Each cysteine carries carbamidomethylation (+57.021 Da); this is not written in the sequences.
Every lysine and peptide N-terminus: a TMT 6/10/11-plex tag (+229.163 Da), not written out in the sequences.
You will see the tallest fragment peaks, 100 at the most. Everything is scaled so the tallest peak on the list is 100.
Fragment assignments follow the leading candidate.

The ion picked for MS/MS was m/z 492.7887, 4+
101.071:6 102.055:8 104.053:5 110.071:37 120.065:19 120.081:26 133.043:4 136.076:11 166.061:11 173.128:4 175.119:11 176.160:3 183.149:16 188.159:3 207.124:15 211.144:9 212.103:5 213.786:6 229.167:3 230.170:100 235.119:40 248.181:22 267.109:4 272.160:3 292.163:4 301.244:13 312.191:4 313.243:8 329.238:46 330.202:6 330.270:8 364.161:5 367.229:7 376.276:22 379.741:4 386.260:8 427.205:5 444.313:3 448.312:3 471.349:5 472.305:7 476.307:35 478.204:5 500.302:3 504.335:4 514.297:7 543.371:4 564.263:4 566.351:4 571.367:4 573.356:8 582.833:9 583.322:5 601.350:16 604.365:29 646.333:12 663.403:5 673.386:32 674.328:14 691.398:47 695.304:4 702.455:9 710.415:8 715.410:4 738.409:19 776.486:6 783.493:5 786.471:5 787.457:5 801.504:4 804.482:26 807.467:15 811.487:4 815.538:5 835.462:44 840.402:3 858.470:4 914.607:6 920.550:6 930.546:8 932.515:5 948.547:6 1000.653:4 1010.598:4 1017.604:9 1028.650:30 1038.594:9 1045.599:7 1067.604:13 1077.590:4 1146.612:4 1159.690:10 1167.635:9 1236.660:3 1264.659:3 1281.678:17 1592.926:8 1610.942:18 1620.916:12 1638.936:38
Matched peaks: 230.170 (intact tag), 691.398 (b4), 329.238 (b1), 835.462 (internal PHENK), 235.119 (internal PH), 1638.936 (b10), 110.071 (H immonium), 476.307 (b2), 673.386 (b4-H2O), 604.365 (b3), 804.482 (b5), 120.081 (F immonium), 738.409 (y11-NH3++), 120.065 (y1), 1610.942 (a10), 1281.678 (b9), 183.149 (internal LP-CO), 601.350 (internal ENK), 207.124 (internal PH-CO), 301.244 (a1), 1067.604 (y7), 1620.916 (b10-H2O), 1167.635 (b8), 582.833 (y8++), 1038.594 (b7), 211.144 (internal LP), 102.055 (y1-H2O), 930.546 (y6), 472.305 (internal NK), 101.071 (Q immonium), 330.202 (y3), 776.486 (a5), 787.457 (b5-NH3), 478.204 (internal PHEN), 932.515 (internal PHENKP), 786.471 (b5-H2O), 663.403 (a4), 364.161 (internal PHE), 783.493 (y5-H2O), 267.109 (internal HE), 312.191 (y3-H2O), 1010.598 (a7), 801.504 (y5), 1264.659 (b9-NH3), 444.313 (internal NK-CO), 448.312 (a2)
Putative peptide: VFQSLPHENKPLT
Certainty: 99%
Formula: C85[13C]8H148N20[15N]2O24 | Theoretical neutral mass: 1967.1246 Da | Explained intensity: 68% | Cleavages seen: 11 of 12 | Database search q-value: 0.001 | Protein's organism: Homo sapiens | Measured neutral mass: 1967.126 Da

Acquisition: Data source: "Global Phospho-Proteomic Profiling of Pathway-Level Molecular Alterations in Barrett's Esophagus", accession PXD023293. This one is from Homo sapiens. The sample: material: esophageal biopsy; multiplexed: Barrett's esophagus, paired adjacent normal and non-Barrett's control biopsies. Cleavage enzyme: trypsin. Source instrument: Q Exactive HF-X. Charge deconvolution was applied to those fragments whose charge was readable.